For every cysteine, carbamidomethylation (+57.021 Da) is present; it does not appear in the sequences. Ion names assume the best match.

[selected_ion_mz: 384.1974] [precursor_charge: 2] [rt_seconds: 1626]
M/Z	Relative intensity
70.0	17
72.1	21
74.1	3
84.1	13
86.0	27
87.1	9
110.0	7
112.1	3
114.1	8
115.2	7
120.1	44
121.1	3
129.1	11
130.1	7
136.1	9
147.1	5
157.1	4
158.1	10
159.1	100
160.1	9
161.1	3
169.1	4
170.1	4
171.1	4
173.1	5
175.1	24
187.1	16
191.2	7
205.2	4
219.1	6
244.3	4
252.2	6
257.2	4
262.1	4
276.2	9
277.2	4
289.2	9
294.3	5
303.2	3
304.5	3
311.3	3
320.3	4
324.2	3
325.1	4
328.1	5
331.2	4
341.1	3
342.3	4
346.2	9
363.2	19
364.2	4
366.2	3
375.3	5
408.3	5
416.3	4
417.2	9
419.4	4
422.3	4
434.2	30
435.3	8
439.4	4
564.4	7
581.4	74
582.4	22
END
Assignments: {"V immonium": 72.1, "F immonium": 120.1, "y1-18": 157.1, "y1-17": 158.1, "a2": 159.1, "b2-18": 169.1, "y1": 175.1, "b2": 187.1, "y2-17": 289.2, "y3-17": 346.2, "y3": 363.2, "y3 iso1": 364.2, "y4-17": 417.2, "y4": 434.2, "y4 iso1": 435.3, "y5": 581.4, "y5 iso1": 582.4}
First choice: SVFAGMR
Match confidence: 0.98
Could also be: n/a
Modifications: none; Error: +0.8 ppm; Intensity explained: 59%; Residues whose order the peaks leave open: S1-V2, G5-M6

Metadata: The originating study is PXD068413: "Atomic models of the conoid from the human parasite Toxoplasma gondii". Derived from Toxoplasma gondii. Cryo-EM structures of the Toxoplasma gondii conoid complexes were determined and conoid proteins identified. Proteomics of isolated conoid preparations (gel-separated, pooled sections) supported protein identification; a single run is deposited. Proteins were digested with trypsin. Instrument for these spectra: Orbitrap Eclipse. MS2 resolution: low (0.5 m/z tolerance).